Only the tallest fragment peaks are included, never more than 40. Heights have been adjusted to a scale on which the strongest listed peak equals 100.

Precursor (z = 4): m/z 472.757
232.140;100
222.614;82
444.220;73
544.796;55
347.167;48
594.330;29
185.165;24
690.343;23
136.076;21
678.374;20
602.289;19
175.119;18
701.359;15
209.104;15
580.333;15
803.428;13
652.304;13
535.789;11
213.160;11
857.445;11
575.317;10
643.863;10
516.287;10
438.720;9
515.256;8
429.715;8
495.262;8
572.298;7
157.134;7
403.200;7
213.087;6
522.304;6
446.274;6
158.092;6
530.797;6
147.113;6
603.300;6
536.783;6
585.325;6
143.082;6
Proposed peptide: VLAHTLATSHGVVSAPDGR [0.99]
Modifications: none
Intensity explained: 77%
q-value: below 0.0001
Protein match: Xanthine dehydrogenase family protein molybdopterin-binding subunit (HNV28_02390, A0A7Y4MPC0)
Species: Myxococcus xanthus
Measured neutral mass: 1886.999 Da
What each peak is: 158.092: y1-17 | 175.119: y1 | 185.165: a2 | 209.104: AH internal | 213.087: PD internal | 213.160: b2 | 222.614: y4^2 | 232.140: y2 | 347.167: y3 | 444.220: y4 | 515.256: y5 | 516.287: b10^2 | 522.304: b5 | 535.789: b11-18^2 | 544.796: b11^2 | 585.325: b12-18^2 | 594.330: b12^2 | 602.289: y6 | 643.863: b13^2 | 678.374: b14-18^2 | 701.359: y7 | 857.445: y9

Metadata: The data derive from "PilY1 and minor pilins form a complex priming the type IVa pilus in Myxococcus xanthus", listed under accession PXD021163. The sample derives from Myxococcus xanthus DK 1622. Experimental condition: strain: DK1622 derivative. The protease here was trypsin. Tandem mass spectra were obtained on Q Exactive.